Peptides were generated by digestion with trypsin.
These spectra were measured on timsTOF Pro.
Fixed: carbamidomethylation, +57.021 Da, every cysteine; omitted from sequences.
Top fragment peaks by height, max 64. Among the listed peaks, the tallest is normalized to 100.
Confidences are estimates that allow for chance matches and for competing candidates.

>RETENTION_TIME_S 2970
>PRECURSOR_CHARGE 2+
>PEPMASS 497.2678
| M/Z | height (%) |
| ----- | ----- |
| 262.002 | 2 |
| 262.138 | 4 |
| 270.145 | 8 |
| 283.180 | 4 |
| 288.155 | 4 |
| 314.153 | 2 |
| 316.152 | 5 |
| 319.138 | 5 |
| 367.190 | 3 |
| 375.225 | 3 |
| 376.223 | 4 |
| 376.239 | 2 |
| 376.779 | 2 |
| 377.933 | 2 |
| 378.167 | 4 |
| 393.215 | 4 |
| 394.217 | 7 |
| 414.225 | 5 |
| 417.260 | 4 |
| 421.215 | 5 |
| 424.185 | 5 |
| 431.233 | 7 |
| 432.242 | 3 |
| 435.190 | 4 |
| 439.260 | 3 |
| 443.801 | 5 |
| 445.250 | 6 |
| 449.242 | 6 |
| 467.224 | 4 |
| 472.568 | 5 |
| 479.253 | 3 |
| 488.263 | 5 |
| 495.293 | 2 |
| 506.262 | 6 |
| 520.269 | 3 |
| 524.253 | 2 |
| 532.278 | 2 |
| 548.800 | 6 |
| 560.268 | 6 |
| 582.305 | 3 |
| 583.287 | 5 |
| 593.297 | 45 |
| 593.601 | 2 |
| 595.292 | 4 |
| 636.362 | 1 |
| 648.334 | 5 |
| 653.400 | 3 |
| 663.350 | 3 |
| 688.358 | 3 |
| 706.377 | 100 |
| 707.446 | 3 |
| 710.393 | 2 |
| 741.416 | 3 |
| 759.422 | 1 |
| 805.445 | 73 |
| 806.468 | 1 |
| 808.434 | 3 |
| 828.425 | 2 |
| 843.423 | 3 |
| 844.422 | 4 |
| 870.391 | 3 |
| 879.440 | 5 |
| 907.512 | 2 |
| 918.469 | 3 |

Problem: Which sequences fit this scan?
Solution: STVISMIDK (99%)

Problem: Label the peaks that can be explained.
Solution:
* 706.377 = y6
* 805.445 = y7
* 593.297 = y5
* 270.145 = b3-H2O
* 394.217 = y7-H2O++
* 431.233 = int. VISM
* 506.262 = y4
* 488.263 = b5
* 262.138 = y2
* 288.155 = b3
* 375.225 = y3
* 688.358 = y6-H2O

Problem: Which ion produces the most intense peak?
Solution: The ion observed at m/z 706.377 is y6. It represents the last 6 residues (ISMIDK), charge 1+.

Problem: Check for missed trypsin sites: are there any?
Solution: It has none.

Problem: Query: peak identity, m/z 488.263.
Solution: That peak, m/z 488.263, is b5: the first 5 residues (STVIS), charge 1+.

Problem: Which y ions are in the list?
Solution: y2, y3, y4, y5, y6 and y7.